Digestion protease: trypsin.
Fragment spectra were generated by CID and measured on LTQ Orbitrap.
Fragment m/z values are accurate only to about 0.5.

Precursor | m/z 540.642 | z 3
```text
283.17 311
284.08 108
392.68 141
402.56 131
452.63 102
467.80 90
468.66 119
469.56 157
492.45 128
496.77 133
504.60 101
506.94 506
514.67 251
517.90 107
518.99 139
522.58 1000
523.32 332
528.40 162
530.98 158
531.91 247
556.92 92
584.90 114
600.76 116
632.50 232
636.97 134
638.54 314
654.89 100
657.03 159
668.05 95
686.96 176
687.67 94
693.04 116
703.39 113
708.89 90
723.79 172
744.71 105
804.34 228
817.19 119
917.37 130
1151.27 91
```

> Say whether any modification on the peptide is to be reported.
No, none.

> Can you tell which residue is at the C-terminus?
That is lysine (K).

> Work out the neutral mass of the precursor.
Multiplying (m/z − 1.00728) by 3 gives a neutral mass of 1618.904 Da.

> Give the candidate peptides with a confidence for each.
{"RQALAYITKDDVVK": "very strong"}

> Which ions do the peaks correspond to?
y7 2+: 402.56
b9 2+: 523.32
y9-H2O 2+: 531.91
b11 2+: 638.54
b12 2+: 687.67
y6 or b6: 703.39
y7: 804.34
b8 or y8: 917.37